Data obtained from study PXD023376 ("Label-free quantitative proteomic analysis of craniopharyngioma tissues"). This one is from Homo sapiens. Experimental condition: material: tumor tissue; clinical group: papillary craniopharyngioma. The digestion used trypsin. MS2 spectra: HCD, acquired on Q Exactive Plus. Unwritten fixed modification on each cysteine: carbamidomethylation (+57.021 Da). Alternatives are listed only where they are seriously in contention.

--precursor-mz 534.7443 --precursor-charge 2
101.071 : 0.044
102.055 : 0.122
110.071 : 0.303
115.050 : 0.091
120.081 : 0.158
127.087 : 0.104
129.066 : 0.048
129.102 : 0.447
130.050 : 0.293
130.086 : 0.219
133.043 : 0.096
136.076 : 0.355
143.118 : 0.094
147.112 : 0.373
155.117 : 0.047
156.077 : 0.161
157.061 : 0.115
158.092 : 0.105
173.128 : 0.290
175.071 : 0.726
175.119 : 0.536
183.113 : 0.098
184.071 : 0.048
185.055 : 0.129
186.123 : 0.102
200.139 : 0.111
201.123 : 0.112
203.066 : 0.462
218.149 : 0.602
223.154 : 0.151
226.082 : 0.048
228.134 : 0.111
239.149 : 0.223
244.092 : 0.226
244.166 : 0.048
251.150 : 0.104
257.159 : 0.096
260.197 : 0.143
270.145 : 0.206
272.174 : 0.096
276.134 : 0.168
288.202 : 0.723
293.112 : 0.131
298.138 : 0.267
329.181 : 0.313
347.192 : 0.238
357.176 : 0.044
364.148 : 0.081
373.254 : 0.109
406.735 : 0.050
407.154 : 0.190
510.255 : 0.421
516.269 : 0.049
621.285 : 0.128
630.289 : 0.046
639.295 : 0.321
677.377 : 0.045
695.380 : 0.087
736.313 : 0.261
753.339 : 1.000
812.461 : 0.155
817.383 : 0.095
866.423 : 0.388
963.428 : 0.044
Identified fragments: 147.112 is y1 +K; 218.149 is y2 +A; 347.192 is y3 +E; 510.255 is y4 +Y; 639.295 is y5 +E; 753.339 is y6 +N; 866.423 is y7 +L; 203.066 is b2 +DS; 129.102 is y1-H2O; 130.086 is y1-NH3; 200.139 is y2-H2O; 201.123 is y2-NH3; 329.181 is y3-H2O; 621.285 is y5-H2O; 736.313 is y6-NH3; 185.055 is b2-H2O; 298.138 is b3-H2O; 175.071 is a2; 226.082 is internal NE-H2O; 228.134 is internal LN; 244.092 is internal NE; 293.112 is internal EY; 357.176 is internal LNE; 364.148 is internal YEA; 407.154 is internal NEY; 102.055 is immonium E; 136.076 is immonium Y
Putative peptide: DSLNEYEAK (0.99)
Mods: none; Calculated mass: 1067.4771 Da; Cleavages seen: 7 of 8; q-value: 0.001; Organism: Homo sapiens; Precursor neutral mass: 1067.474 Da